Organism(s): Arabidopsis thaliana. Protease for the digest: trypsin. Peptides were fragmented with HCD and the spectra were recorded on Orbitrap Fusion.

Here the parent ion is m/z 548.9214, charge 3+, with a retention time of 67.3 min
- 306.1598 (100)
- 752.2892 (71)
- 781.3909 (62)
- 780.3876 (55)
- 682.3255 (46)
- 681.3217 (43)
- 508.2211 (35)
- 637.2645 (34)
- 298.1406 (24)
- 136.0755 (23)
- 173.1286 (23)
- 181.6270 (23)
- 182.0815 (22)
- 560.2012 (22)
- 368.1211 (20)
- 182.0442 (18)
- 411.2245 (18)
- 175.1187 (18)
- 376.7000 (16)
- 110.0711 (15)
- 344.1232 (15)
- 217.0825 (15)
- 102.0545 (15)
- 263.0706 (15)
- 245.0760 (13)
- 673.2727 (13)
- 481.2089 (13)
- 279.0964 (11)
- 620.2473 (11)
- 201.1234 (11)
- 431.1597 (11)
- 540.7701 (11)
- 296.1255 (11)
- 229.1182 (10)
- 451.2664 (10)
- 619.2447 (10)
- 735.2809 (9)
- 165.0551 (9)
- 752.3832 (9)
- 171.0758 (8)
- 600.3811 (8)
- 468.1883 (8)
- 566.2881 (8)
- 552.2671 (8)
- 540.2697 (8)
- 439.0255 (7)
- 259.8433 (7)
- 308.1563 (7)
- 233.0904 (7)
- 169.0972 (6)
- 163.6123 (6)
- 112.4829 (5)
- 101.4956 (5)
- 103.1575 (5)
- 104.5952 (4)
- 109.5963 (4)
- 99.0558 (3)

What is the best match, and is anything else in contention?
SLIHDDVLDESDMR, firm

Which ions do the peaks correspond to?
102.0545 immonium E
110.0711 immonium H
173.1286 a2
175.1187 y1
201.1234 b2
217.0825 internal ES
229.1182 internal LD
245.0760 internal DE
306.1598 y2
368.1211 internal HDD
451.2664 b4
508.2211 y4
566.2881 b5
619.2447 y5-H2O
637.2645 y5
681.3217 b6
752.2892 y6
780.3876 b7

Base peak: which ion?
What appears at m/z 306.1598 is y2, namely the last 2 residues (MR), charge 1+.

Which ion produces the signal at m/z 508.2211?
What appears at m/z 508.2211 is y4, namely the last 4 residues (SDMR), charge 1+.

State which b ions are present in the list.
b2, b4, b5, b6 and b7.